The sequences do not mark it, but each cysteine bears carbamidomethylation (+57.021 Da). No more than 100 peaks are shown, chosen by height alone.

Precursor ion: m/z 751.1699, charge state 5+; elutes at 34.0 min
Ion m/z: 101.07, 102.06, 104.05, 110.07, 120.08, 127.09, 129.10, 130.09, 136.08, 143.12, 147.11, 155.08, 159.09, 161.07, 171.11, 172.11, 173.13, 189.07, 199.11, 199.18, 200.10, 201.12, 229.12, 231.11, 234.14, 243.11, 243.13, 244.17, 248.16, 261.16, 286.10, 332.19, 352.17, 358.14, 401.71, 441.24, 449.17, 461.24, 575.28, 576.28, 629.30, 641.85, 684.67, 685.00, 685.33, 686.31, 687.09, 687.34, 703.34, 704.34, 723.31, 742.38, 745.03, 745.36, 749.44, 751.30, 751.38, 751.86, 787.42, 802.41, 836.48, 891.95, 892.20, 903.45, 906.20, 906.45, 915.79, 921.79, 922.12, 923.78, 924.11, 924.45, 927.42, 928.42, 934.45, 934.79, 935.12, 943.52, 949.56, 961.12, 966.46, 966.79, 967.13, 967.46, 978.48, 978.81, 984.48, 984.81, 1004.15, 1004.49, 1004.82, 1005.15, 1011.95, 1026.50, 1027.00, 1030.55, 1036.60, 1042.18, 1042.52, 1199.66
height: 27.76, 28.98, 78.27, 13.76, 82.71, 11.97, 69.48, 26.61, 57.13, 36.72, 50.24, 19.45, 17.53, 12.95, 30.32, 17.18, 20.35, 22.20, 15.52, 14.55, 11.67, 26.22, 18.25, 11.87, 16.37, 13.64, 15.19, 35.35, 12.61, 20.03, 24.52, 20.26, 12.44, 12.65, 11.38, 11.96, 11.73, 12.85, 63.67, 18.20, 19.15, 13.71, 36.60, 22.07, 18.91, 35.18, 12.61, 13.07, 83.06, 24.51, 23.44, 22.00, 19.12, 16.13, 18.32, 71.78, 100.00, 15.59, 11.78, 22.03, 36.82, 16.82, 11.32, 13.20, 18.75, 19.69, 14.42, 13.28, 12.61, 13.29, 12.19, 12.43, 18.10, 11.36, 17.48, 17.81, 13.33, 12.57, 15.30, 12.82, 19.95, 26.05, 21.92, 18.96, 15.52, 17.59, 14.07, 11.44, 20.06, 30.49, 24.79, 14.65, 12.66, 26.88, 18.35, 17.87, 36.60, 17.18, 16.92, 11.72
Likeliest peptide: MGPTELLIEM(ox)EDWKGDKVKAHYGGFTVQNEANK (confidence 90%)
Mods: oxidation on M10
Chemical formula: C165H255N43O53S2
Theoretical neutral mass: 3750.8022 Da
Mass error: +2.9 ppm
From protein: Fibrinogen beta chain (FGB, P02675)
Protein positions: 335-367
Neutral mass: 3750.813 Da
Peak labels:
| m/z | ion |
|---|---|
| 703.34 | y6 |
| 120.08 | Imm-F |
| 104.05 | Imm-M |
| 129.10 | y1-H2O |
| 575.28 | y5 |
| 136.08 | Imm-Y |
| 147.11 | y1 |
| 686.31 | y6-NH3 |
| 1004.49 | y26^3+i |
| 102.06 | Imm-E |
| 101.07 | Imm-Q |
| 130.09 | y1-NH3 |
| 966.79 | y25^3+i |
| 1004.82 | y26^3+2i |
| 704.34 | y6+i |
| 189.07 | b2 |
| 802.41 | y7 |
| 742.38 | b7 |
| 967.13 | y25^3+2i |
| 332.19 | y3 |
| 1004.15 | y26^3 |
| 261.16 | y2 |
| 966.46 | y25^3 |
| 629.30 | b6 |
| 967.46 | y25^3+3i |
| 576.28 | y5+i |
| 159.09 | Imm-W |
| 1005.15 | y26^3+3i |
| 110.07 | Imm-H |
| 903.45 | y8 |
| 161.07 | a2 |
| 461.24 | y4 |
| 352.17 | y6^2 |
| 441.24 | internal PTEL |
| 401.71 | y7^2 |

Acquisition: Sample organism: Homo sapiens. Sample conditions: material: blood plasma; clinical group: obesity; extract: undepleted plasma digest. Digestion of the proteins employed trypsin. Precursors were fragmented using HCD.